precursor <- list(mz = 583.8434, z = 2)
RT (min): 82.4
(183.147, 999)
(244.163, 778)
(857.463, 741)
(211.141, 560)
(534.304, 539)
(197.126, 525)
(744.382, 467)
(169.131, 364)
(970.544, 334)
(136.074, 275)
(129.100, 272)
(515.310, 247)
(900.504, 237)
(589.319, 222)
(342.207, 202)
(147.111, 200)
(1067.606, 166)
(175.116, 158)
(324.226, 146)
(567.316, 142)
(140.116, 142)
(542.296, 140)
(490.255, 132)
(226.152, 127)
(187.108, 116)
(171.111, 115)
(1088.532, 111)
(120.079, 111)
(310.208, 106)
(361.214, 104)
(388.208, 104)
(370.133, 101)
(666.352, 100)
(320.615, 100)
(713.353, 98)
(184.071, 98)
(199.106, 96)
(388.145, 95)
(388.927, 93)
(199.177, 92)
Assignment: VPIINDGTLPK (very strong, 99%)
Molecular formula: C53H91N13O16; Theoretical neutral mass: 1165.6707 Da; Error: +1.3 ppm; Matched intensity: 67%; Bonds covered: 7 of 10
Peaks accounted for: y1-H2O 129.100, y1 147.111, a2 169.131, int PI-CO 183.147, b2 197.126, int PI 211.141, y2-H2O 226.152, y2 244.163, b3 310.208, int PII 324.226, y5 515.310, y10++ 534.304, y7 744.382, y8 857.463, y9 970.544, y10 1067.606

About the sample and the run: Experimental condition: organism: Nicotiana benthamiana. Enzyme: trypsin. Which instrument and fragmentation? Orbitrap Exploris 480 and HCD.